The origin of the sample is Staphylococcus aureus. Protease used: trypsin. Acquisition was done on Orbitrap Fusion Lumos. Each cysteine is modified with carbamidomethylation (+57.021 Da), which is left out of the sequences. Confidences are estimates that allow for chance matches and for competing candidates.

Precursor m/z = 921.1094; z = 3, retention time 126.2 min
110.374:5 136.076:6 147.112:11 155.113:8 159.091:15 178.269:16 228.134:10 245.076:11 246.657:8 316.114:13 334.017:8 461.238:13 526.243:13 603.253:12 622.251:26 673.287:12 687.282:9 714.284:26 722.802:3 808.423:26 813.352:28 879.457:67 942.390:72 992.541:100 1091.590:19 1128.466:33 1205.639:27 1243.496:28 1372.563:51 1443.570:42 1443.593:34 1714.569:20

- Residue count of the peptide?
  It has 24 residues.

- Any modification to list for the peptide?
  The answer is no.

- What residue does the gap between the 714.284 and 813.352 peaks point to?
  The residue matching the gap of 99.068 is valine (V), residue mass 99.068.

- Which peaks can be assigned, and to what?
  147.112 → y1
159.091 → imm(W)
228.134 → internal LN
245.076 → internal DE
316.114 → internal DEA
622.251 → b10^2
714.284 → b6
808.423 → y7
813.352 → b7
879.457 → y8
942.390 → b8
992.541 → y9
1091.590 → y10
1128.466 → b9
1205.639 → y11
1243.496 → b10
1372.563 → b11
1443.570 → b12

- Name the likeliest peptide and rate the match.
  - NGEFHEVEWDEALNVIADNFTAIK | 99%

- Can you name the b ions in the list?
  b6, b7, b8, b9, b10, b11 and b12.

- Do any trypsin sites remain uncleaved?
  No.

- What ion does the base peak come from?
  m/z 992.541: y9, the last 9 residues (IADNFTAIK), charge 1+.

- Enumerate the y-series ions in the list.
  y1, y7, y8, y9, y10 and y11.